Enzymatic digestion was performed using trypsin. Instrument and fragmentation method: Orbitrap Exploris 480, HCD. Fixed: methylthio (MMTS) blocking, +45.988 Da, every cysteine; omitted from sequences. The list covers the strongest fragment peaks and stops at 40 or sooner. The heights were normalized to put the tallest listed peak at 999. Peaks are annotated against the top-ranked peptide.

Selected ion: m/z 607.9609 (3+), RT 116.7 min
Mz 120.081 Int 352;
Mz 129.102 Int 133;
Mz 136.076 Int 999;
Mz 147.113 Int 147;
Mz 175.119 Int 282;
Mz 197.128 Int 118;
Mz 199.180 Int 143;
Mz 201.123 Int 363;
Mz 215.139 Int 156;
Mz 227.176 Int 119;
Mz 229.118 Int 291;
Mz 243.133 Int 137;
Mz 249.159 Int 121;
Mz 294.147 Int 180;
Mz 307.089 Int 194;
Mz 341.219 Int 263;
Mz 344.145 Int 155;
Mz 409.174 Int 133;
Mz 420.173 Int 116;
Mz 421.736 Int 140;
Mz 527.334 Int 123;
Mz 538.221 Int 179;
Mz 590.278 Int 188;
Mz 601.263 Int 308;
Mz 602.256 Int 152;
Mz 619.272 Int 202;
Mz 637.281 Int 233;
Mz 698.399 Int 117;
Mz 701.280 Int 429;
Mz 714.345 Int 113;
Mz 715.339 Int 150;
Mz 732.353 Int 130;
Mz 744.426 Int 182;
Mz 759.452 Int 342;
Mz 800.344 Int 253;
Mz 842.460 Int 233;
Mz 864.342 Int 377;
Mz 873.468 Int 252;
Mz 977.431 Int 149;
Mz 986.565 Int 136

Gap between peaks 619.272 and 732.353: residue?
The gap comes to 113.081. The residue that fits is leucine or isoleucine (L/I), residue mass 113.084.

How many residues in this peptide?
Its length is 14 residues.

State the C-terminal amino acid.
The residue is lysine (K).

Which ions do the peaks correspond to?
- 147.11: y1 +K
- 294.15: y2 +M(ox)
- 409.17: y3 +D
- 538.22: y4 +E
- 701.28: y5 +Y
- 864.34: y6 +Y
- 977.43: y7 +L
- 243.13: b2 +EL
- 619.27: b5 +DNF
- 732.35: b6 +L
- 129.10: y1-H2O
- 637.28: y5-CH4SO
- 800.34: y6-CH4SO
- 601.26: b5-H2O
- 714.35: b6-H2O
- 215.14: a2
- 199.18: internal-LL-CO
- 201.12: internal-LD-CO
- 227.18: internal-LL
- 229.12: internal-LD
- 120.08: imm(F)
- 136.08: imm(Y)

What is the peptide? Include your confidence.
ELDNFLLLYYEDM(ox)K
Confidence: 0.99

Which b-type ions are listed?
b2, b5 and b6.

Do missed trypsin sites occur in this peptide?
There are none.

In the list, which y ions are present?
y1, y2, y3, y4, y5, y6 and y7.